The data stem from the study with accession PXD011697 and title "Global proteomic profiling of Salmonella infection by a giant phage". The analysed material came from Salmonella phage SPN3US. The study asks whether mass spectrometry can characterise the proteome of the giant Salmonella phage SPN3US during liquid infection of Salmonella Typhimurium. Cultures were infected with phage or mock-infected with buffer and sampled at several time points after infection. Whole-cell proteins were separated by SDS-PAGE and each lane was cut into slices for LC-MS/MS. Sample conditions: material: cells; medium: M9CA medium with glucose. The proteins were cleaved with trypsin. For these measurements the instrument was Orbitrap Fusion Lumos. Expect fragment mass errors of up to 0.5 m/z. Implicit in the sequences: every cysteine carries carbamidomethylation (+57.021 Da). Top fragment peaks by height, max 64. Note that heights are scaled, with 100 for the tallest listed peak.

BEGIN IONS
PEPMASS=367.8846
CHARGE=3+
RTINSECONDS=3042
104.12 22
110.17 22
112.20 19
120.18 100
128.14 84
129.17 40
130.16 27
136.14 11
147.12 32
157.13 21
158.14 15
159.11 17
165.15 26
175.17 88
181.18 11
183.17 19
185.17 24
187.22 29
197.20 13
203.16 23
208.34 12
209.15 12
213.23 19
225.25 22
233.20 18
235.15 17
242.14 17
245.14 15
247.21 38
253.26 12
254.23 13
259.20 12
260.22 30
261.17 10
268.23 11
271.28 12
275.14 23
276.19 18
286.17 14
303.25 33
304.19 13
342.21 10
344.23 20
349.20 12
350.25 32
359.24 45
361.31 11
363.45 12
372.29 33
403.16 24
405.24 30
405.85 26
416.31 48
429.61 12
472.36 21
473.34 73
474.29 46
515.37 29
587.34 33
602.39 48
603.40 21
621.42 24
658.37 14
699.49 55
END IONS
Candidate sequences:
- (+26)-TFQPSVLKR (fairly high, 85%)
Precursor error: -2.0 ppm; Backbone bonds with an ion: 8 of 8
Identified fragments:
mz,ion
120.18,imm F
128.14,b1
157.13,y1-18
175.17,y1
247.21,a2
275.14,b2
303.25,y2
350.25,y6(2+)
403.16,b3
416.31,y3
515.37,y4
587.34,b5
602.39,y5
603.40,y5 isotope
699.49,y6